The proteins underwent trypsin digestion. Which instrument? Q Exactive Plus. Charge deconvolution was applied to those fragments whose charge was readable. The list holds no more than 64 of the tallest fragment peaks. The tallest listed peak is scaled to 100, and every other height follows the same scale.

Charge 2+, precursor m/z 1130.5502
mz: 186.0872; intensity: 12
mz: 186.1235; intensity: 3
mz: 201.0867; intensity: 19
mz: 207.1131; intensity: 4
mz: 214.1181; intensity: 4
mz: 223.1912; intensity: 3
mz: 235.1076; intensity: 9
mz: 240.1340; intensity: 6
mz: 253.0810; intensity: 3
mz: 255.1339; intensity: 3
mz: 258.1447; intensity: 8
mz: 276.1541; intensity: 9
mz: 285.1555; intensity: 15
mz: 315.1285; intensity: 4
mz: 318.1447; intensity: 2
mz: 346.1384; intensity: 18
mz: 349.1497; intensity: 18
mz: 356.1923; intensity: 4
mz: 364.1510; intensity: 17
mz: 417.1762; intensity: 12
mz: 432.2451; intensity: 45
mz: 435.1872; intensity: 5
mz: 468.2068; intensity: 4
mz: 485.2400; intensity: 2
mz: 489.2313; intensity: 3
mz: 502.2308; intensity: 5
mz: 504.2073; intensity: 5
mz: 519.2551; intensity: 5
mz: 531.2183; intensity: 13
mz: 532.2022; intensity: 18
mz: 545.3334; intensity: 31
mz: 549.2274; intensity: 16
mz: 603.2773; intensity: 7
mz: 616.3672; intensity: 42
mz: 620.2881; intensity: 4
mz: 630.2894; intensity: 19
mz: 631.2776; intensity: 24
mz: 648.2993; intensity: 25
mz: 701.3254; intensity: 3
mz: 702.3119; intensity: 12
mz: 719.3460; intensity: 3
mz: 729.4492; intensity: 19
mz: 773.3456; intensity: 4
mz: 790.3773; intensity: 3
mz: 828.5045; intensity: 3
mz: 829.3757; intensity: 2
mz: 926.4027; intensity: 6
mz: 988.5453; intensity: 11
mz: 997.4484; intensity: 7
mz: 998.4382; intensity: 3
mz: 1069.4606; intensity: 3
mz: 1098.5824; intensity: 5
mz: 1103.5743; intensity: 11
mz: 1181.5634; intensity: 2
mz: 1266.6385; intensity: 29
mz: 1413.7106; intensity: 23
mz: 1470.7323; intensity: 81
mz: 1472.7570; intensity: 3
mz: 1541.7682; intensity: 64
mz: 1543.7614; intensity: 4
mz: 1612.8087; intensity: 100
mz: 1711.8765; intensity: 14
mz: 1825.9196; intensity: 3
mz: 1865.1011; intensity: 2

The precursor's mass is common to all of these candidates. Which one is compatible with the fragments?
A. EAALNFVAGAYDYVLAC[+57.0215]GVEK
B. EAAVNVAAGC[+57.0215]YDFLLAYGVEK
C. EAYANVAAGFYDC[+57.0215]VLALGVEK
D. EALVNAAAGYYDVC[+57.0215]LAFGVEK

C

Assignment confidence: confident, 99%
Peaks accounted for:
mz,ion
1612.8087,y15
1470.7323,y13
1541.7682,y14
432.2451,y4
616.3672,y6
545.3334,y5
1266.6385,y11
648.2993,b6
631.2776,b6-NH3
1413.7106,y12
729.4492,y7
630.2894,b6-H2O
201.0867,b2
532.2022,b5-NH3
346.1384,b3-H2O
349.1497,YAN internal
364.1510,b3
549.2274,b5
285.1555,ANV internal
1711.8765,y16
531.2183,b5-H2O
702.3119,b7-NH3
186.0872,AN internal
417.1762,b4-H2O
988.5453,y9
1103.5743,y10
235.1076,AY internal
276.1541,y2
258.1447,y2-H2O
435.1872,b4
207.1131,AY-CO internal
773.3456,b8-NH3
214.1181,NV internal
356.1923,ANVA internal
1825.9196,y17
719.3460,b7
701.3254,b7-H2O
790.3773,b8
186.1235,NV-CO internal
829.3757,b9-H2O